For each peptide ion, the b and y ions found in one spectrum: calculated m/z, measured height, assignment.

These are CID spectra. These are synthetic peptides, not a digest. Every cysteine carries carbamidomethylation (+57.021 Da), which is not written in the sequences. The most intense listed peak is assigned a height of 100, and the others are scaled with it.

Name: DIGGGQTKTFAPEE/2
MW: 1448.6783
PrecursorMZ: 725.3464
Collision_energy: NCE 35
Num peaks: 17
374.156 61 y3
445.193 12 y4
528.241 2 b6
587.299 2 b12(2+)
592.261 2 y5
611.291 6 y12(2+)
629.289 3 b7
651.820 10 b13(2+)
693.309 3 y6
757.384 3 b8
821.404 4 y7
858.432 4 b9
922.452 4 y8
1005.500 16 b10
1076.537 100 b11
1107.532 1 y10
1221.575 2 y12

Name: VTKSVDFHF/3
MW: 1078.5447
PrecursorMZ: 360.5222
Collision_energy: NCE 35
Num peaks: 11
166.086 5 y1
201.123 4 b2
258.163 1 b5(2+)
283.124 3 y4(2+)
315.676 4 b6(2+)
440.222 25 y7(2+)
450.214 10 y3
457.740 6 b8(2+)
490.745 100 y8(2+)
565.241 7 y4
751.341 5 y6

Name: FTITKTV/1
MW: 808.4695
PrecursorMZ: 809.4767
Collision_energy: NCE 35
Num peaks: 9
249.123 3 b2
347.229 9 y3
362.207 2 b3
448.277 15 y4
463.255 49 b4
561.361 7 y5
591.350 61 b5
662.408 2 y6
692.398 100 b6

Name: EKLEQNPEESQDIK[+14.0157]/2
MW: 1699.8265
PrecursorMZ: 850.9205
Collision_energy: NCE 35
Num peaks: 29
258.145 1 b2
274.213 43 y2
371.229 8 b3
389.239 4 y3
420.217 2 b7(2+)
480.238 2 y8(2+)
500.271 6 b4
517.298 3 y4
549.259 1 b9(2+)
592.775 7 b10(2+)
604.330 21 y5
628.330 3 b5
714.318 4 b12(2+)
722.352 3 y12(2+)
733.373 9 y6
742.373 12 b6
786.399 12 y13(2+)
862.415 3 y7
959.468 100 y8
968.468 4 b8
1073.511 43 y9
1097.511 10 b9
1184.543 15 b10
1201.570 21 y10
1312.602 6 b11
1330.612 25 y11
1427.629 73 b12
1443.696 15 y12
1540.713 7 b13

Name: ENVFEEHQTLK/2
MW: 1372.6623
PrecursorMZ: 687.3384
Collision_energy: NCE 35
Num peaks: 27
244.093 20 b2
260.197 11 y2
313.685 1 y5(2+)
343.161 15 b3
361.245 14 y3
378.206 4 y6(2+)
442.727 6 y7(2+)
489.303 22 y4
490.230 13 b4
507.220 1 b8(2+)
516.261 35 y8(2+)
557.744 13 b9(2+)
565.796 51 y9(2+)
614.286 12 b10(2+)
619.272 6 b5
622.817 30 y10(2+)
626.362 62 y5
748.315 5 b6
755.405 63 y6
884.447 78 y7
885.374 29 b7
1013.432 19 b8
1031.516 100 y8
1114.480 11 b9
1130.584 21 y9
1227.564 38 b10
1244.627 4 y10

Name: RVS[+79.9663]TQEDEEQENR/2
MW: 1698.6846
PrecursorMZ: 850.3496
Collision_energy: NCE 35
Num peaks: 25
256.177 5 b2
289.162 15 y2
418.204 4 y3
524.223 2 b4
546.263 33 y4
639.266 1 y10(2+)
652.281 9 b5
675.306 23 y5
706.272 2 b11(2+)
763.294 5 b12(2+)
772.299 2 y12(2+)
781.324 17 b6
804.348 100 y6
896.351 36 b7
919.375 30 y7
1025.394 10 b8
1048.418 19 y8
1154.436 13 b9
1176.476 14 y9
1277.524 31 y10
1282.495 5 b10
1411.537 11 b11
1444.522 15 y11
1525.580 5 b12
1543.591 2 y12

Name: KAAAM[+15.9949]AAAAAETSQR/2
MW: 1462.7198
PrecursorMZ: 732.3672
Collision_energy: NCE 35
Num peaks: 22
342.214 11 b4
390.210 5 y3
489.249 11 b5
491.257 47 y4
560.286 11 b6
561.764 5 y11(2+)
620.300 26 y5
631.323 16 b7
668.320 5 y14(2+)
691.337 100 y6
702.360 37 b8
762.374 74 y7
773.397 16 b9
833.411 79 y8
844.435 5 b10
904.448 74 y9
973.477 21 b11
975.485 74 y10
1122.521 16 y11
1193.558 21 y12
1264.595 16 y13
1335.632 11 y14

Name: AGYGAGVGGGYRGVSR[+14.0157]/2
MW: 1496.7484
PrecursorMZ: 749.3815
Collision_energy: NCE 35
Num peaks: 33
276.167 10 y2
292.129 3 b3
349.151 11 b4
375.235 37 y3
420.188 17 b5
432.257 77 y4
433.236 14 y8(2+)
461.746 17 y9(2+)
477.209 29 b6
511.281 11 y10(2+)
533.757 6 b12(2+)
539.791 29 y11(2+)
562.268 6 b13(2+)
575.310 31 y12(2+)
576.278 17 b7
588.358 7 y5
603.821 41 y13(2+)
633.299 8 b8
655.318 6 b15(2+)
685.352 62 y14(2+)
713.863 19 y15(2+)
808.442 6 y7
865.464 10 y8
910.405 2 b11
922.485 29 y9
1021.554 2 y10
1066.506 52 b12
1078.575 12 y11
1123.528 10 b13
1149.612 1 y12
1206.634 4 y13
1222.596 34 b14
1309.628 100 b15

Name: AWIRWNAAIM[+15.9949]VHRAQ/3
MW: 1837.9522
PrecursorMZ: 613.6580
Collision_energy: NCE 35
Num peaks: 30
256.140 18 y4(2+)
258.124 18 b2
305.675 9 y5(2+)
357.198 18 b5(2+)
374.215 45 y3
379.192 27 y6(2+)
414.219 18 b6(2+)
435.734 45 y7(2+)
449.738 27 b7(2+)
471.253 36 y8(2+)
485.256 45 b8(2+)
506.771 18 y9(2+)
511.274 100 y4
527.309 27 b4
541.798 82 b9(2+)
563.793 36 y10(2+)
664.850 9 b11(2+)
713.388 9 b5
733.380 36 b12(2+)
734.883 9 y12(2+)
757.377 73 y6
791.425 45 y13(2+)
811.430 55 b13(2+)
827.431 36 b6
846.949 100 b14(2+)
870.461 27 y7
898.468 27 b7
941.499 9 y8
969.505 82 b8
1082.589 27 b9

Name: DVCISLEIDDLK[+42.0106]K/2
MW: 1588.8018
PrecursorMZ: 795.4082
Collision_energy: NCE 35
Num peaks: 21
317.218 10 y2
375.133 27 b3
430.302 6 y3
488.217 19 b4
545.329 34 y4
575.249 12 b5
660.356 64 y5
688.333 77 b6
737.895 3 y12(2+)
773.440 53 y6
817.376 24 b7
902.483 75 y7
930.460 41 b8
1015.567 35 y8
1045.487 15 b9
1102.599 100 y9
1160.514 6 b10
1215.683 22 y10
1273.598 12 b11
1375.714 5 y11
1443.704 41 b12

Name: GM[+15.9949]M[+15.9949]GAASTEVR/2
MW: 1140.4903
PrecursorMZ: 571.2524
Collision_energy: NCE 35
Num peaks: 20
175.119 6 y1
205.064 14 b2
274.187 21 y2
352.100 16 b3
403.230 15 y3
409.121 10 b4
469.224 64 y9(2+)
480.158 39 b5
504.278 33 y4
542.742 8 y10(2+)
551.195 35 b6
591.310 81 y5
638.227 8 b7
662.347 100 y6
733.384 23 y7
739.275 4 b8
790.405 69 y8
868.318 10 b9
937.441 66 y9
967.386 12 b10

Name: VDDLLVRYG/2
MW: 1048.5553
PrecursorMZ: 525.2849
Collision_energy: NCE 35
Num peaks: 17
215.103 9 b2
239.103 27 y2
330.130 17 b3
395.204 63 y3
406.237 10 b7(2+)
418.237 1 y7(2+)
443.214 24 b4
475.751 2 y8(2+)
487.769 36 b8(2+)
494.272 100 y4
556.298 50 b5
607.356 70 y5
655.366 36 b6
720.440 11 y6
811.467 72 b7
835.467 30 y7
950.494 5 y8

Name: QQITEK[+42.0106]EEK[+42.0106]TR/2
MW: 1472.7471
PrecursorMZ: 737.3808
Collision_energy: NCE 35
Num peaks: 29
257.124 12 b2
276.167 26 y2
352.682 24 y5(2+)
370.208 9 b3
385.706 1 b6(2+)
437.735 7 y6(2+)
446.272 44 y3
450.227 4 b7(2+)
471.256 4 b4
502.256 8 y7(2+)
514.748 5 b8(2+)
552.780 39 y8(2+)
575.315 53 y4
599.801 7 b9(2+)
600.299 8 b5
609.322 23 y9(2+)
650.325 2 b10(2+)
673.352 33 y10(2+)
704.357 100 y5
770.404 9 b6
874.463 99 y6
899.447 7 b7
1003.505 54 y7
1028.490 9 b8
1104.553 76 y8
1198.595 18 b9
1217.637 43 y9
1299.643 12 b10
1345.696 1 y10